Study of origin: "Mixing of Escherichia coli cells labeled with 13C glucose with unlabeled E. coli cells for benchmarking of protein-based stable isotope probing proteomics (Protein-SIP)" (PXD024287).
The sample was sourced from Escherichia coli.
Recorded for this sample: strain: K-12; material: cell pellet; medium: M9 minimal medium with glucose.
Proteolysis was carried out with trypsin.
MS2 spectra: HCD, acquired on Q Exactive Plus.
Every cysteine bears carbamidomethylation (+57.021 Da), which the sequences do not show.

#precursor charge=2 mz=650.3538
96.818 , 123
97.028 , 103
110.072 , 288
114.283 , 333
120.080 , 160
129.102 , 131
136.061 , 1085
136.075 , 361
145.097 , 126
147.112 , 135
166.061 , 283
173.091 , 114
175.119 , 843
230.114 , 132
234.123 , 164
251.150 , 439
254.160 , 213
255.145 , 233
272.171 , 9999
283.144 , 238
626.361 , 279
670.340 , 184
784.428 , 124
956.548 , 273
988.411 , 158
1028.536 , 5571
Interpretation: SISDIIAGRDPR (strong, 90%)
Modified residues: none; Theoretical neutral mass: 1298.6943 Da; Mass error: -0.9 ppm; Share of listed intensity explained: 77%; Bonds covered: 3 of 11; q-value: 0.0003; Organism: Escherichia coli; Precursor neutral mass: 1298.693 Da
Explained peaks: 175.119 [y1], 254.160 [y2-H2O], 255.145 [y2-NH3], 272.171 [y2], 784.428 [y7], 1028.536 [b10]